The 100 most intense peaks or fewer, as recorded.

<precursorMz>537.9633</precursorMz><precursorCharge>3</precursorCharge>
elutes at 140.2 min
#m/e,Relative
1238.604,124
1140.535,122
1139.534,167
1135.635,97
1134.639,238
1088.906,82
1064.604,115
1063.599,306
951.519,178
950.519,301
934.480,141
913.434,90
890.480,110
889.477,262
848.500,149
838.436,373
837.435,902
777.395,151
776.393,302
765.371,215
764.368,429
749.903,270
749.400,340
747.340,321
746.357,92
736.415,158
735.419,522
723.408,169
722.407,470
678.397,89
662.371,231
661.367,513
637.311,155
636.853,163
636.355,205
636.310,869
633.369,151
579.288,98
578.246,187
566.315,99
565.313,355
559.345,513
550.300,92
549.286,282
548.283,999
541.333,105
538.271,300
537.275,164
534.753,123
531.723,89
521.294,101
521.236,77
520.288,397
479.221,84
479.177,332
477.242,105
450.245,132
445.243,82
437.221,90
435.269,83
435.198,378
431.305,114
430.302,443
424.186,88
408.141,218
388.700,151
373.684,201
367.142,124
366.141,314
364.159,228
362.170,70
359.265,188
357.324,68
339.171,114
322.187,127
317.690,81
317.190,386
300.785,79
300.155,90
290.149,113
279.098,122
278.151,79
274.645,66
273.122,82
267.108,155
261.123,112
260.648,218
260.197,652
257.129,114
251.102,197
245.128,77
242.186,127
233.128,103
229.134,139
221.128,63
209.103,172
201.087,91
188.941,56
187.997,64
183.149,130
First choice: KAAFFLGLQGEQFR
Chance of being right: 0.90
Protein match: Succinate--CoA ligase [ADP-forming] subunit beta (sucC, Q8KFE7)
Labelled peaks:
- 322.187: y2
- 450.245: y3
- 579.288: y4
- 290.149: y4²⁺
- 636.310: y5
- 764.368: y6
- 934.480: y8
- 565.313: b5
- 678.397: b6
- 735.419: b7
- 848.500: b8
- 746.357: y6-H2O
- 747.340: y6-NH3
- 373.684: y6-H2O²⁺
- 548.283: b5-NH3
- 274.645: b5-NH3²⁺
- 661.367: b6-NH3
- 437.221: internal-AAFF
- 549.286: b5-NH3 M+1
- 566.315: b5 M+1
- 637.311: y5 M+1
- 662.371: b6-NH3 M+1
- 736.415: b7 M+1
- 765.371: y6 M+1
Likely interfering peptide: LPEHALLDYEAVLK [z=3] - y2 260.197, y3 359.265, y4 430.302, b4 477.242, y5 559.345, y6 722.407, y7 837.435, b8 889.477, y8 950.519, y9 1063.599, y10 1134.639

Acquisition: The sample analysed here came from Chlorobaculum tepidum TLS. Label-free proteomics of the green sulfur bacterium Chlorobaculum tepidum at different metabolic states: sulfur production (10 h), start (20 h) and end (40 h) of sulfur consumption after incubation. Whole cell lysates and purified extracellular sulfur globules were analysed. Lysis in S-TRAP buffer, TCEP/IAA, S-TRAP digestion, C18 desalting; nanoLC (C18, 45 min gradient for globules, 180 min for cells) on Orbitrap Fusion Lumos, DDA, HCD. Experimental condition: material: whole cell lysate; time: 20 hours post incubation. The enzyme used for digestion was trypsin. Fragmentation | HCD.